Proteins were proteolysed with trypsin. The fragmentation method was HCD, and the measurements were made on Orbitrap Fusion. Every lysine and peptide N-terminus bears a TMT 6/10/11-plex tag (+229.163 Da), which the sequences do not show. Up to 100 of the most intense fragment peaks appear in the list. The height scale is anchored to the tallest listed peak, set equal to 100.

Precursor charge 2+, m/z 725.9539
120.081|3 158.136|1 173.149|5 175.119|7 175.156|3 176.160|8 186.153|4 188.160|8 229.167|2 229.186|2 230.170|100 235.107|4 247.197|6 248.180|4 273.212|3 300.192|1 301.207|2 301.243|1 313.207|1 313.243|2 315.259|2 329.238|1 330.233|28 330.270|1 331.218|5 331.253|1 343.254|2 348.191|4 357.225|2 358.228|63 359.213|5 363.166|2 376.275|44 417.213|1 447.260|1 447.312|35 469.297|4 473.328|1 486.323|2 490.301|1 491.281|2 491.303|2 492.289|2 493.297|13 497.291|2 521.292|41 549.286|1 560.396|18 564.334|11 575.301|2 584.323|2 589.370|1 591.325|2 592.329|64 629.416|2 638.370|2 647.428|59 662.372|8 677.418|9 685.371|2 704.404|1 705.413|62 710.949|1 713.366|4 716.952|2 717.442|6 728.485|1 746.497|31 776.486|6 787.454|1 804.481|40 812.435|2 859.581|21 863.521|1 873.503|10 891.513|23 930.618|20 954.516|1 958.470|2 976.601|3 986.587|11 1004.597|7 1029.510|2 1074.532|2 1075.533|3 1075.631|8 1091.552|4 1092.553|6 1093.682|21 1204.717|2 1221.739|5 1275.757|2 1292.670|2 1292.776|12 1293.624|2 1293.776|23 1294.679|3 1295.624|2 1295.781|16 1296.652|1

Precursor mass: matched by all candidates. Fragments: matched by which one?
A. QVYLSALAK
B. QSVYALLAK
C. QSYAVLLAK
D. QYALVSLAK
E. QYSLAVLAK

D; QYALVSLAK.

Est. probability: 99%
Explained peaks: 230.170 (whole tag) | 235.107 (internal YA) | 300.192 (internal LVS) | 330.233 (a1+) | 348.191 (internal YAL) | 358.228 (b1+) | 376.275 (y1+) | 447.260 (internal YALV) | 447.312 (y2+) | 493.297 (a2+) | 521.292 (b2+) | 560.396 (y3+) | 564.334 (a3+) | 575.301 (b3-NH3+) | 592.329 (b3+) | 629.416 (y4-H2O+) | 647.428 (y4+) | 677.418 (a4+) | 705.413 (b4+) | 716.952 (p-H2O++) | 717.442 (p-NH3++) | 728.485 (y5-H2O+) | 746.497 (y5+) | 776.486 (a5+) | 787.454 (b5-NH3+) | 804.481 (b5+) | 859.581 (y6+) | 863.521 (a6+) | 873.503 (b6-H2O+) | 891.513 (b6+) | 930.618 (y7+) | 976.601 (a7+) | 986.587 (b7-H2O+) | 1004.597 (b7+) | 1075.631 (b8+) | 1093.682 (y8+)